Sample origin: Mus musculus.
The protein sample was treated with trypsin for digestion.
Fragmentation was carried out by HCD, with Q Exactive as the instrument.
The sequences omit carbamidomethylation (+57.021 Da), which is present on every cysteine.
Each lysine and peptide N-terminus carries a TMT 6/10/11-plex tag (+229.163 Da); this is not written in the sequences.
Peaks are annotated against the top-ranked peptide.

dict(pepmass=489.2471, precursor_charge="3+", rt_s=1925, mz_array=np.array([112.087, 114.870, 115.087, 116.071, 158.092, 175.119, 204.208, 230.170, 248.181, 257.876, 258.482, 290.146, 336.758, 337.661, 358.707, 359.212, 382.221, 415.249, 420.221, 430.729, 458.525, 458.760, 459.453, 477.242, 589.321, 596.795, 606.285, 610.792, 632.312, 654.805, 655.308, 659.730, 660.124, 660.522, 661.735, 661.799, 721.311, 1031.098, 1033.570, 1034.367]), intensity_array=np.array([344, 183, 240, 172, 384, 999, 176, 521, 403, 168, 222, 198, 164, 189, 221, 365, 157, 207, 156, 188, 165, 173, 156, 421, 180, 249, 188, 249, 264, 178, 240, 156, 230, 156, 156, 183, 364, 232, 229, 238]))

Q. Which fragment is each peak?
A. y1 +R (175.12); y4 +SSA (420.22); y5 +G (477.24); y6 +E (606.29); y7 +D (721.31); b1 +E (359.21); b3 +MV (589.32); b5^2 +RD (430.73); b9^2 (610.79); y1-NH3 (158.09); imm(R-NH3) (112.09); tag ion (230.17)

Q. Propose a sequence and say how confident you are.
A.
1. EMVRDEGSSAR (0.99)

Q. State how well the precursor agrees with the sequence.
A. Calculated m/z: 489.2471; error: +0.1 ppm.